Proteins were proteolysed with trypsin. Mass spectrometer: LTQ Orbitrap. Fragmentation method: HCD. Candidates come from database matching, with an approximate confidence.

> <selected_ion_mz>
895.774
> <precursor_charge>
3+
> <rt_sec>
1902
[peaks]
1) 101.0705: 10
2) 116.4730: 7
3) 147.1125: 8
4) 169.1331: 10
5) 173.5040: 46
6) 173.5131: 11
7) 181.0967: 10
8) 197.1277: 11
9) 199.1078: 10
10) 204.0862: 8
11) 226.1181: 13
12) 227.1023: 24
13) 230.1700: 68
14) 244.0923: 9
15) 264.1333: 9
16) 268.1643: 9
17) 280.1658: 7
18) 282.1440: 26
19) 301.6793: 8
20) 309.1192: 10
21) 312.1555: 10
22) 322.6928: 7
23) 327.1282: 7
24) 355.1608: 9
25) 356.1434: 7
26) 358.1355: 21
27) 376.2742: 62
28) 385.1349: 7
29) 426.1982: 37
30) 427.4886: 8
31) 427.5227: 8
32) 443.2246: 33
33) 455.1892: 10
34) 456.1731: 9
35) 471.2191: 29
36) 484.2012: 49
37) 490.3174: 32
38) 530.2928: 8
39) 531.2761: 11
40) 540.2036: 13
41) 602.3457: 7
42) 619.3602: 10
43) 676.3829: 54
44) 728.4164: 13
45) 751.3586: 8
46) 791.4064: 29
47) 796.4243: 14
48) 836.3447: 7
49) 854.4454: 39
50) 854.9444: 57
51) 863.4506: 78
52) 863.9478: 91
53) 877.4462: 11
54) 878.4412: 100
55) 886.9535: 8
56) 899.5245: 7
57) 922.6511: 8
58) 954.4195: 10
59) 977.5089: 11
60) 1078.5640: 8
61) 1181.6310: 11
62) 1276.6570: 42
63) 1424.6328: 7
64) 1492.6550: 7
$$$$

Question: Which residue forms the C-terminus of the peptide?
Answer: Lysine, symbol K.

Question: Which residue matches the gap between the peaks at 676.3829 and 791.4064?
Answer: Gap 115.0235: aspartate (D), residue mass 115.0269.

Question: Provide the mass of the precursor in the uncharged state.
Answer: The neutral mass is 2684.300 Da, from (m/z − 1.00728) × 3.

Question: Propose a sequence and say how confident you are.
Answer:
- AGDNIPEEQPVASTPTTVSDGENK(tmt) (prob. 99%)

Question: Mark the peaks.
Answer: 878.44 y6; 230.17 intact tag; 376.27 y1; 676.38 y4; 484.20 internal-PEEQ; 1276.66 y10; 443.22 a5; 490.32 y2; 791.41 y5; 471.22 b5; 358.14 b4; 977.51 y7; 954.42 b9; 619.36 y3; 101.07 a2; 244.09 b3; 268.16 internal-PVA; 355.16 internal-EQP; 1078.56 y8; 356.14 internal-PEE

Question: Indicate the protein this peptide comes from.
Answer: Thioredoxin-related transmembrane protein 2 (TMX2, Q9Y320), residues 270 to 293.

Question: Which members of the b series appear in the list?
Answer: b3, b4, b5 and b9.

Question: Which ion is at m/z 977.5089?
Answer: m/z 977.5089 is identified as y7, representing the last 7 residues (VSDGENK), charge 1+.